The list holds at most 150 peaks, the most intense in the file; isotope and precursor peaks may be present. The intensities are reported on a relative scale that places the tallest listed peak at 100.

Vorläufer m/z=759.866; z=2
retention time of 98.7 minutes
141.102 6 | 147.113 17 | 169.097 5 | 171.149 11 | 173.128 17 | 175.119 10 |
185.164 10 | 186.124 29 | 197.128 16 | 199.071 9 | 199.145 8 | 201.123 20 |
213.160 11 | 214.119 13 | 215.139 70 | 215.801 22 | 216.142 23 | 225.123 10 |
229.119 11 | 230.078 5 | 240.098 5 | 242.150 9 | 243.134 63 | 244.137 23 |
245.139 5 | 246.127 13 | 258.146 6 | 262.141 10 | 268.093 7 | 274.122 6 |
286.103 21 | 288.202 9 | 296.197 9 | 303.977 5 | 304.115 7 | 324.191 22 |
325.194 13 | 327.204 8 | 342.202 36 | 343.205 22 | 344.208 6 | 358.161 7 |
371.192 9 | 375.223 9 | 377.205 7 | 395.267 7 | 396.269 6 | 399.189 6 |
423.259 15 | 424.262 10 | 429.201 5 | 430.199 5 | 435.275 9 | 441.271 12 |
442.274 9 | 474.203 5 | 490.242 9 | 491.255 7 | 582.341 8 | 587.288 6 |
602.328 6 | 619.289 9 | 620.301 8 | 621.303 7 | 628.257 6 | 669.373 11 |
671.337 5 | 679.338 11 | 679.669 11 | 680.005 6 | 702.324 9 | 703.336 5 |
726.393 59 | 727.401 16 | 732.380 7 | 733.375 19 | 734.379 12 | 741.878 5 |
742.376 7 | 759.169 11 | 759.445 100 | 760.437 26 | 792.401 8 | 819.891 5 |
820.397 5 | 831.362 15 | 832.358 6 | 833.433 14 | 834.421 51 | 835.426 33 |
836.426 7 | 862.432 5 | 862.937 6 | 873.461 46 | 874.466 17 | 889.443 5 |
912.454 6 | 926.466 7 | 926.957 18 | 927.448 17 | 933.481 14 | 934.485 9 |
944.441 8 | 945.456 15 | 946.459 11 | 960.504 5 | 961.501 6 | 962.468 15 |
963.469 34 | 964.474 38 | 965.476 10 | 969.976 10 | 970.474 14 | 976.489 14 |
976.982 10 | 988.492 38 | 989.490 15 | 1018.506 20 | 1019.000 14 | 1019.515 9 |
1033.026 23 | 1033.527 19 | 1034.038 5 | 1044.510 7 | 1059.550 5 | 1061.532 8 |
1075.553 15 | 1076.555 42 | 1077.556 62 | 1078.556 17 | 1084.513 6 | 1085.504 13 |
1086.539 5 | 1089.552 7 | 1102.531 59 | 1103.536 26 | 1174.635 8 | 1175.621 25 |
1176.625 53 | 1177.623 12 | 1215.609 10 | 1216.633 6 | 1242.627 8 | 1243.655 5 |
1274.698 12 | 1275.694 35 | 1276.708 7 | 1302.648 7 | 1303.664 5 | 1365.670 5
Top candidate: ESSLNDFGSFFLR (secure, 99%)
Matched intensity: 19%; Backbone bonds with an ion: 11 of 12; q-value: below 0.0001; Organism: Bos taurus; Neutral mass: 1517.717 Da
What each peak is:
* 726.393 = y6
* 1102.531 = y9
* 873.461 = y7
* 988.492 = y8
* 1103.536 = y9 13C
* 286.103 = b3-H2O
* 874.466 = y7 13C
* 727.401 = y6 13C
* 989.490 = y8 13C
* 970.474 = y8-H2O
* 1085.504 = y9-NH3
* 669.373 = y5
* 175.119 = y1
* 1215.609 = y10
* 288.202 = y2
* 435.275 = y3
* 199.071 = b2-H2O
* 582.341 = y4
* 1302.648 = y11
* 304.115 = b3
* 628.257 = b6-H2O
* 1084.513 = y9-H2O
* 399.189 = b4-H2O
Probable co-eluting peptide: EIVVLETLEDIDK, charge 2, m/z 758.42; its peaks: y1 147.113, b2 243.134, y2 262.141, b3 342.202, y3 375.223, b4 441.271, y5 619.289, y6 732.380, y8 962.468, y9 1075.553

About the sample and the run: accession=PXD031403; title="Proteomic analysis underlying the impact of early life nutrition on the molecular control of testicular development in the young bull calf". Sample from Bos taurus. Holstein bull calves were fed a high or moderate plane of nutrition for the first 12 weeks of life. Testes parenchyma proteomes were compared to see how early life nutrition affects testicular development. Testis tissue homogenized, digested with PreOmics iST kit; label-free DDA on Q Exactive HF-X with M-Class UPLC, C18 column, 85 min gradient. Experimental condition: material: testes parenchyma. Proteolytic enzyme: trypsin. Note that fragmentation was by HCD.